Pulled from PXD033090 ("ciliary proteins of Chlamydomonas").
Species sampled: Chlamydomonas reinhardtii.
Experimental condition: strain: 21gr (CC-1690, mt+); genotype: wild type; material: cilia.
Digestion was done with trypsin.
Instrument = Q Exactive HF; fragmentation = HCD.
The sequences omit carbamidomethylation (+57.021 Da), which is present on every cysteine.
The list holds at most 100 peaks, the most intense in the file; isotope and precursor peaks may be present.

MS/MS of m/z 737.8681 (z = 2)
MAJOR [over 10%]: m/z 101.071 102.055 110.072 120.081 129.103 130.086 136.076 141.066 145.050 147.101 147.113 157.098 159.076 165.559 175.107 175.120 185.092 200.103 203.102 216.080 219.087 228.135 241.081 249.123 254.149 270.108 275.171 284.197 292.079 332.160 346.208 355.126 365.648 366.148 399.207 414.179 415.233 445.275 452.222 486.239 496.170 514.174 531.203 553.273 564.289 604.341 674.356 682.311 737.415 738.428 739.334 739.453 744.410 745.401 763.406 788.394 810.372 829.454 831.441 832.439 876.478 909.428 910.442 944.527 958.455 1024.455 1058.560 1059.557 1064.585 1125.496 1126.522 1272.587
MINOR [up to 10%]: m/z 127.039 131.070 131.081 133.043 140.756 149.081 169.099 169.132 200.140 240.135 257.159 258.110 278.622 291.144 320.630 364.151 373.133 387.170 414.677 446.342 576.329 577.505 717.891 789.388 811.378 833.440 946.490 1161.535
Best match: ASEENISPAMVAQK
Certainty: high
Not ruled out: none
Calculated mass: 1473.7133 Da; Precursor mass error: +5.6 ppm; Matched intensity: 37%; Cleavages seen: 9 of 13; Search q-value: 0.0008; Protein match: Kinesin associated protein (KAP, Q5G8B9); Location: 311-324; Precursor neutral mass: 1473.722 Da; Order not fixed by the main ion series: A1-S2, P8-M10
Matched peaks: 101.071 -> immonium Q | 102.055 -> immonium E | 129.103 -> y1-H2O | 130.086 -> y1-NH3 | 131.081 -> a2 | 141.066 -> b2-H2O | 147.113 -> y1 | 159.076 -> b2 | 257.159 -> y2-H2O | 270.108 -> b3-H2O | 275.171 -> y2 | 346.208 -> y3 | 355.126 -> EEN-H2O internal | 373.133 -> EEN internal | 387.170 -> SPAM internal | 399.207 -> PAMV internal | 445.275 -> y4 | 514.174 -> b5-NH3 | 531.203 -> b5 | 744.410 -> y7 | 810.372 -> b8-H2O | 811.378 -> b8-H2O iso1 | 831.441 -> y8 | 832.439 -> y8 iso1 | 833.440 -> y8 iso2 | 944.527 -> y9 | 1058.560 -> y10 | 1059.557 -> y10 iso1
Likely interfering peptide: TTFTDVQETYNR [z=2] - 175.120 -> y1 | 203.102 -> b2 | 452.222 -> y3 | 553.273 -> y4 | 682.311 -> y5 | 1272.587 -> y10